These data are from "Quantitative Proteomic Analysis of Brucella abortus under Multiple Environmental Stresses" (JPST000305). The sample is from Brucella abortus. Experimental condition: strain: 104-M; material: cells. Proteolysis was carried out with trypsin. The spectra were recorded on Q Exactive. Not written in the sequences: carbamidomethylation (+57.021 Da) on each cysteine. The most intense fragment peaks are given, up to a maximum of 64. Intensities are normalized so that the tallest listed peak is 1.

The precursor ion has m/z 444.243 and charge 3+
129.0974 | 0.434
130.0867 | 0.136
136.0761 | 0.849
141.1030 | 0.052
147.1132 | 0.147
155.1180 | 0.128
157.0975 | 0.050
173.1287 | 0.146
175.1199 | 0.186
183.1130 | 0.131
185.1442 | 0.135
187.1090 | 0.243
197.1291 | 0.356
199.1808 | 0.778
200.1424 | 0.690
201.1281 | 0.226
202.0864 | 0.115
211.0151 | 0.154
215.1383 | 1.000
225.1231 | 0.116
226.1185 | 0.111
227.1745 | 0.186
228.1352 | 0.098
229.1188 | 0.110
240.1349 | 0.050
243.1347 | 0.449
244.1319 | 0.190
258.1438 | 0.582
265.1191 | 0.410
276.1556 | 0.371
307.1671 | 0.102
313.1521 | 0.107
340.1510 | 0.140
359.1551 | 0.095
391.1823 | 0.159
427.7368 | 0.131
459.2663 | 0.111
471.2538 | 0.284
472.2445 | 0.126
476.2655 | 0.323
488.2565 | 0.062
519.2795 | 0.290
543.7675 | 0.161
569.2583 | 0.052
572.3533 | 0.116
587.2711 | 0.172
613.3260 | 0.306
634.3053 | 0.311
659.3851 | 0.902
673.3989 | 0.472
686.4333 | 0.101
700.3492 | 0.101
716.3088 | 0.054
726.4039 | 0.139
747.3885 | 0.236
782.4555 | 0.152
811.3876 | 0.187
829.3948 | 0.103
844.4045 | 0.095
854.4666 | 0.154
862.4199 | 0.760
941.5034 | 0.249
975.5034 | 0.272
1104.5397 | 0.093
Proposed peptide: IIEIDLDKDEK
Assignment confidence: near certain, 99%
Formula: C58H99N13O22
Monoisotopic mass: 1329.7028 Da
Intensity explained: 31%
Backbone bonds with an ion: 9 of 10
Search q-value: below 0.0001
Species: Brucella abortus
Fragment assignments: 199.1808 [a2] | 862.4199 [y7] | 258.1438 [y2-H2O] | 276.1556 [y2] | 634.3053 [y5] | 519.2795 [y4] | 975.5034 [y8] | 747.3885 [y6] | 227.1745 [b2] | 543.7675 [y9-H2O^2] | 391.1823 [y3] | 147.1132 [y1] | 130.0867 [y1-NH3] | 472.2445 [internal DLDK] | 844.4045 [y7-H2O] | 359.1551 [internal DKD] | 1104.5397 [y9] | 488.2565 [y8^2]